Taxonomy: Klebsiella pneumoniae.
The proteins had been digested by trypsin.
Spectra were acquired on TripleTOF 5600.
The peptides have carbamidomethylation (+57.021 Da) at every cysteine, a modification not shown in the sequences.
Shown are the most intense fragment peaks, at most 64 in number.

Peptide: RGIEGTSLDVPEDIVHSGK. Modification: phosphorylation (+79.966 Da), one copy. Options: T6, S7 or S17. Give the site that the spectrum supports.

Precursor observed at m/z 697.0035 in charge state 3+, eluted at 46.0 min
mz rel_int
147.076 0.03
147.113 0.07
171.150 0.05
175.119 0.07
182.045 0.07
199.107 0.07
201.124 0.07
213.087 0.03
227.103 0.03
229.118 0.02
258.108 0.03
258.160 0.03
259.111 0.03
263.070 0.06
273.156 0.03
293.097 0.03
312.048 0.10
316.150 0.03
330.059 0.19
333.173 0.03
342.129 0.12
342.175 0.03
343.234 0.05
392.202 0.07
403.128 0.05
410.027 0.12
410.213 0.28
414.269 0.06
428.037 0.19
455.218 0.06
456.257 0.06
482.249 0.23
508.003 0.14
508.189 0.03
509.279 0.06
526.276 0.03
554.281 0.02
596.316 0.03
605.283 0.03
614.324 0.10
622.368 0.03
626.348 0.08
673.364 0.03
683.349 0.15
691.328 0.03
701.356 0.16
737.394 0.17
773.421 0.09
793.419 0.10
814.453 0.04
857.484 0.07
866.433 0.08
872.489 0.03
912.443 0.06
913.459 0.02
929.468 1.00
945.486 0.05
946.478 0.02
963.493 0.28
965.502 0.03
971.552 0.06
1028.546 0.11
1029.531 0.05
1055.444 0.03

So it is S17: RGIEGTSLDVPEDIVHS(ph)GK. Looking at b7 at 701.356, b9 at 929.468 and b10 at 1028.546, the match is with S17, not with S7. Compatible with b7 at 701.356, b9 at 929.468 and b10 at 1028.546: S17. Not compatible: T6.

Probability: 99%
Peak identities: 147.113 -> y1 | 199.107 -> int. PE-CO | 201.124 -> int. SL | 227.103 -> int. PE | 229.118 -> int. LD | 273.156 -> y3-H3PO4 | 316.150 -> int. SLD | 342.129 -> int. PED | 342.175 -> b7-H2O²⁺ | 410.213 -> y4-H3PO4 | 456.257 -> b4 | 482.249 -> y9-H3PO4²⁺ | 508.189 -> y4 | 509.279 -> y5-H3PO4 | 554.281 -> int. PEDIV | 596.316 -> b6-H2O | 614.324 -> b6 | 622.368 -> y6-H3PO4 | 673.364 -> a7 | 683.349 -> b7-H2O | 691.328 -> prec-NH3³⁺ | 701.356 -> b7 | 737.394 -> y7-H3PO4 | 814.453 -> b8 | 866.433 -> y8-H3PO4 | 912.443 -> b9-NH3 | 929.468 -> b9 | 963.493 -> y9-H3PO4 | 1028.546 -> b10